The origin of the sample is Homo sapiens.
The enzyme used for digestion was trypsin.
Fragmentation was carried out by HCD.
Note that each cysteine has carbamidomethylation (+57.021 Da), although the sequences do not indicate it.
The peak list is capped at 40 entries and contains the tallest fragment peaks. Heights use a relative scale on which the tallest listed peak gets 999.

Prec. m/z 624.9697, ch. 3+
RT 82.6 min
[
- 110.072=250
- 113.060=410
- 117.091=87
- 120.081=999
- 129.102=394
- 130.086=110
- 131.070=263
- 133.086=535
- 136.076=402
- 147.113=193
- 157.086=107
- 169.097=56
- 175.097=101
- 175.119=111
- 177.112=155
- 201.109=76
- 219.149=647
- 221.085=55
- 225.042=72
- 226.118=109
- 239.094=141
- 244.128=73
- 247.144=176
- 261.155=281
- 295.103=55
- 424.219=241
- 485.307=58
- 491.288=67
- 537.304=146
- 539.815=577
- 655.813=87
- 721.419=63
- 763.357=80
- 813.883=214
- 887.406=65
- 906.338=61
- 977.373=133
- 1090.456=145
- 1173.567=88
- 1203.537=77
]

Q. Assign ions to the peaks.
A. 110.072 (immonium H), 120.081 (immonium F), 129.102 (y1-18), 130.086 (y1-17), 136.076 (immonium Y), 147.113 (y1), 219.149 (a2), 244.128 (y2-17), 247.144 (b2), 261.155 (y2), 424.219 (y3), 537.304 (y4), 655.813 (y10^2), 721.419 (y6), 763.357 (y13^2), 813.883 (y14^2), 1173.567 (y9)

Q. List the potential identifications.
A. VFTGSAHCYEAILYNK
Match probability: 99%
Other contenders: none